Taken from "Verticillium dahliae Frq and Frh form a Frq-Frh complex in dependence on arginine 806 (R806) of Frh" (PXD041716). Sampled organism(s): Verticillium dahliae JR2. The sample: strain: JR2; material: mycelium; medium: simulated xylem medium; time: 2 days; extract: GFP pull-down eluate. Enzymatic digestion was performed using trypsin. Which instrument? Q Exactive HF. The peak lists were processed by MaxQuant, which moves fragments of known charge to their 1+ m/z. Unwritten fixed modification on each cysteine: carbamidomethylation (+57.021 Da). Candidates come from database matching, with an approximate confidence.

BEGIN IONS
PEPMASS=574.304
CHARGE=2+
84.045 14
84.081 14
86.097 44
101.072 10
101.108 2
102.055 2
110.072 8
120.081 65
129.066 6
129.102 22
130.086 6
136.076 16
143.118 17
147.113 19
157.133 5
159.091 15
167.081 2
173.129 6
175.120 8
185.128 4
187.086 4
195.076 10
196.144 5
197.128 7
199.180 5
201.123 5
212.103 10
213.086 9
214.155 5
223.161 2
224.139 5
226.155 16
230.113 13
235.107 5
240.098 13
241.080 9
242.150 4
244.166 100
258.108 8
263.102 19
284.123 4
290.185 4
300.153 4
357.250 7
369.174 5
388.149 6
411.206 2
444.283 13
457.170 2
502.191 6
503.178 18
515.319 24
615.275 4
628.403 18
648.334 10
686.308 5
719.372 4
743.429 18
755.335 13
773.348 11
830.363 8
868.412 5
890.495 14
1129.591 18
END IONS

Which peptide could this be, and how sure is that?
QEFDLASLPK
Posterior probability: 99%
Other possibilities: none

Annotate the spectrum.
| m/z | ion |
|---|---|
| 84.045 | immonium E-H2O |
| 84.081 | immonium K-NH3 |
| 86.097 | immonium L/I |
| 101.072 | a1 |
| 101.108 | immonium K |
| 102.055 | immonium E |
| 120.081 | immonium F |
| 129.102 | y1-H2O |
| 130.086 | y1-NH3 |
| 147.113 | y1 |
| 157.133 | int. LA-CO |
| 173.129 | int. SL-CO |
| 185.128 | int. LA |
| 201.123 | int. SL |
| 226.155 | y2-H2O |
| 230.113 | a2 |
| 235.107 | int. FD-CO |
| 240.098 | b2-H2O |
| 241.080 | b2-NH3 |
| 244.166 | y2 |
| 258.108 | b2 |
| 263.102 | int. FD |
| 300.153 | int. DLA |
| 357.250 | y3 |
| 388.149 | b3-NH3 |
| 444.283 | y4 |
| 502.191 | b4-H2O |
| 503.178 | b4-NH3 |
| 515.319 | y5 |
| 615.275 | b5-H2O |
| 628.403 | y6 |
| 686.308 | b6-H2O |
| 743.429 | y7 |
| 773.348 | b7-H2O |
| 890.495 | y8 |